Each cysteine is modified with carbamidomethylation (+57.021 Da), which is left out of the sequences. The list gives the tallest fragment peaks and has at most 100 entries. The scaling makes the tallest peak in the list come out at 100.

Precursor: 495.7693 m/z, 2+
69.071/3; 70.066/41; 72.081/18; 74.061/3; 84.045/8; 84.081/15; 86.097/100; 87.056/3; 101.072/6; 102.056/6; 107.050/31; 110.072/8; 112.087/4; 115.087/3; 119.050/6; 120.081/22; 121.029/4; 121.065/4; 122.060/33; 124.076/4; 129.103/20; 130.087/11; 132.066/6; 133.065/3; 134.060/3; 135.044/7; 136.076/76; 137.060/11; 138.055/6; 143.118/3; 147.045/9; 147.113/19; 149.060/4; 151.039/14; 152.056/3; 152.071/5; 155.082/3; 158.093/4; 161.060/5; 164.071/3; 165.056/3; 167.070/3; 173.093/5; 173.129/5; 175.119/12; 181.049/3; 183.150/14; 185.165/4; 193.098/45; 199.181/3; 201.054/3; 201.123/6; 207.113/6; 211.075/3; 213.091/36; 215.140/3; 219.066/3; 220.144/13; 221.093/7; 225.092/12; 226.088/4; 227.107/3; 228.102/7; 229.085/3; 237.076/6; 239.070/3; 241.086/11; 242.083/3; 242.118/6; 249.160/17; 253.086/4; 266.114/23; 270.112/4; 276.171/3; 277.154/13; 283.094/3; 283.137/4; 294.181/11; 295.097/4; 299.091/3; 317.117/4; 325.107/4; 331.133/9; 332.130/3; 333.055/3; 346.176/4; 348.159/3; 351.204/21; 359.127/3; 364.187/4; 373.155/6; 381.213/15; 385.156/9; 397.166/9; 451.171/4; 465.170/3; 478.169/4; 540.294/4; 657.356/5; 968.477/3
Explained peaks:
147.113,y1 +K
294.181,y2 +F
381.213,y3 +S
657.356,y5 +YL
221.093,b2 +GY
129.103,y1-H2O
130.087,y1-NH3
276.171,y2-H2O
277.154,y2-NH3
364.187,y3-NH3
193.098,a2
84.081,imm(K-NH3)
86.097,imm(L/I)
120.081,imm(F)
136.076,imm(Y)
Best hit: GYIYLSFK
Assignment confidence: very strong
PTMs: none | Chemical formula: C50H71N9O12 | Calculated mass: 989.5222 Da | Mass error: +1.8 ppm | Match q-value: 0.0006 | Protein match: A-factor-processing enzyme (STE23, Q06010) | Location: 582-589 | Taxon: Saccharomyces cerevisiae | Residues whose order the peaks leave open: G1-Y2, Y4-L5

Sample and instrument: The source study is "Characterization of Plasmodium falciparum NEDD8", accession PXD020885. Sample origin: Saccharomyces cerevisiae. Conditions of this sample: strain: BY4741; material: anti-HA immunoprecipitate of cell lysate; genotype: rub1 deletion expressing HA-tagged P. falciparum NEDD8; treatment: anti-HA immunoprecipitation; medium: YPD; extract: in-gel tryptic digest. Digestion was done with trypsin. Run on Q Exactive HF, fragmented with HCD.